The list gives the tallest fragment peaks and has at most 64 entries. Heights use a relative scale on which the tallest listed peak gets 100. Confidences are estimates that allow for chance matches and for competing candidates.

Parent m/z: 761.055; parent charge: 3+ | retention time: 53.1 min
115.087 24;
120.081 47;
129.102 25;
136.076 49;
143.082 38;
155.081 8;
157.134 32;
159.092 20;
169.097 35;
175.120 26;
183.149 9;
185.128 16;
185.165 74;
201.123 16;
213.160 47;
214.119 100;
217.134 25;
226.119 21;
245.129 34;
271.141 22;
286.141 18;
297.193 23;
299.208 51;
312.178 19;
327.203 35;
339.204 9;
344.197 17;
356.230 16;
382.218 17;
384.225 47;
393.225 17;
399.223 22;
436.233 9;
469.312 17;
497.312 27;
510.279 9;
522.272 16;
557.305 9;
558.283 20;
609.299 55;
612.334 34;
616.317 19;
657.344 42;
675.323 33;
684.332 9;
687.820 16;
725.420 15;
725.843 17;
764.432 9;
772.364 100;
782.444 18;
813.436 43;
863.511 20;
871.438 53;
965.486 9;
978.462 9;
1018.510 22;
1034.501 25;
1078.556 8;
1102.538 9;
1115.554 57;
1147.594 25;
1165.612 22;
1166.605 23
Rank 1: IVLAGDHMQLSPFVYSEFAR selected as M+1
Chance of being right: 0.90
Other possibilities: none found
Modified residues: none
Elemental formula: C105H158N26O29S
Calculated mass: 2279.1409 Da
Explained intensity: 39%
Taxon: Homo sapiens
Precursor neutral mass: 2280.143 Da (M+1 peak)
Order not fixed by the main ion series: I1-V2, L3-Q9, F18-A19
Fragment matches: 120.081 imm. F | 136.076 imm. Y | 175.120 y_1 | 185.165 a_2 | 213.160 b_2 | 344.197 PFV internal | 393.225 y_3 | 522.272 y_4 | 558.283 y_9++ | 609.299 y_5 | 772.364 y_6 | 871.438 y_7 | 965.486 b_9 | 1018.510 y_8 | 1034.501 y_18++ | 1078.556 b_10 | 1115.554 y_9 | 1147.594 b_11-H2O | 1165.612 b_11

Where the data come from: Material from Homo sapiens was analysed. The protein sample was treated with trypsin for digestion. Fragmentation | HCD.